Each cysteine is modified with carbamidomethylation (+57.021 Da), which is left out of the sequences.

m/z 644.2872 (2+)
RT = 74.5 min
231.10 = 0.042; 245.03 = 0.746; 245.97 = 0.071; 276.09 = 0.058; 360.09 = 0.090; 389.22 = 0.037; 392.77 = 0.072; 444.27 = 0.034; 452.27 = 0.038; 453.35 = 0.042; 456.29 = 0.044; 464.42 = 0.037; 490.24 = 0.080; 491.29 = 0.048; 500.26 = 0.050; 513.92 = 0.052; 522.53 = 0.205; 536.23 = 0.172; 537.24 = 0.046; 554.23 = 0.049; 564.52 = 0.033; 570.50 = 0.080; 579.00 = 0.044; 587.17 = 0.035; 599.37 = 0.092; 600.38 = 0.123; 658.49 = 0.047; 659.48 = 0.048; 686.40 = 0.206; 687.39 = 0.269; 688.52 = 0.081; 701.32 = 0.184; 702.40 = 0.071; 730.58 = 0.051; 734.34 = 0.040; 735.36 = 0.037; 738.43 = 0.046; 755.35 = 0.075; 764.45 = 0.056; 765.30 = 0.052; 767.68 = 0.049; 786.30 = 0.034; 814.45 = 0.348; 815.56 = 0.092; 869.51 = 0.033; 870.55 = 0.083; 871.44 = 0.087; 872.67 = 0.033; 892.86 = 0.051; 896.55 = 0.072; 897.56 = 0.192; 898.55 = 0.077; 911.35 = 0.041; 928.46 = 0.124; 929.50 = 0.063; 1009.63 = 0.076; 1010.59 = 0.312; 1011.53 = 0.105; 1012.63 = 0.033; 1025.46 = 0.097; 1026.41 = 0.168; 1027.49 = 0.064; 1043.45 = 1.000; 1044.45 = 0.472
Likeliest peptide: [Acetyl]-MDKHFINDPE, 99%
Formula: C56H82N14O19S | Calculated mass: 1286.5601 Da | Explained intensity: 57% | Backbone bonds with an ion: 7 of 9 | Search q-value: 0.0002 | Source protein: Dihydroxyacetone kinase 1 (dak1, O13902) | Residues the ladder does not order: M1-D2, P9-E10
Interpreted peaks:
231.10 = 0.042 (none); 245.03 = 0.746 (y2); 245.97 = 0.071 (none); 276.09 = 0.058 (none); 360.09 = 0.090 (y3); 389.22 = 0.037 (a3); 392.77 = 0.072 (none); 444.27 = 0.034 (none); 452.27 = 0.038 (none); 453.35 = 0.042 (none); 456.29 = 0.044 (none); 464.42 = 0.037 (none); 490.24 = 0.080 (none); 491.29 = 0.048 (none); 500.26 = 0.050 (y8²⁺); 513.92 = 0.052 (none); 522.53 = 0.205 (b8²⁺); 536.23 = 0.172 (b4-H2O); 537.24 = 0.046 (none); 554.23 = 0.049 (b4); 564.52 = 0.033 (none); 570.50 = 0.080 (none); 579.00 = 0.044 (none); 587.17 = 0.035 (none); 599.37 = 0.092 (none); 600.38 = 0.123 (none); 658.49 = 0.047 (none); 659.48 = 0.048 (none); 686.40 = 0.206 (none); 687.39 = 0.269 (none); 688.52 = 0.081 (none); 701.32 = 0.184 (b5); 702.40 = 0.071 (b5 iso1); 730.58 = 0.051 (none); 734.34 = 0.040 (y6); 735.36 = 0.037 (none); 738.43 = 0.046 (none); 755.35 = 0.075 (none); 764.45 = 0.056 (none); 765.30 = 0.052 (none); 767.68 = 0.049 (none); 786.30 = 0.034 (none); 814.45 = 0.348 (b6); 815.56 = 0.092 (b6 iso1); 869.51 = 0.033 (none); 870.55 = 0.083 (none); 871.44 = 0.087 (y7); 872.67 = 0.033 (none); 892.86 = 0.051 (none); 896.55 = 0.072 (none); 897.56 = 0.192 (none); 898.55 = 0.077 (none); 911.35 = 0.041 (b7-NH3); 928.46 = 0.124 (b7); 929.50 = 0.063 (b7 iso1); 1009.63 = 0.076 (none); 1010.59 = 0.312 (none); 1011.53 = 0.105 (none); 1012.63 = 0.033 (none); 1025.46 = 0.097 (b8-H2O); 1026.41 = 0.168 (b8-NH3); 1027.49 = 0.064 (b8-NH3 iso1); 1043.45 = 1.000 (b8); 1044.45 = 0.472 (b8 iso1)

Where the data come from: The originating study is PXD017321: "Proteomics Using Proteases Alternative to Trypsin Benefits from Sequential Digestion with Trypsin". The sample comes from Schizosaccharomyces pombe OY26. Experimental condition: strain: oy26; material: whole cell lysate; extract: in-gel digest with GluC. The proteins had been digested by Glu-C. Mass spectrometer LTQ Orbitrap Elite, fragmentation CID. Fragment tolerance: 0.5 m/z.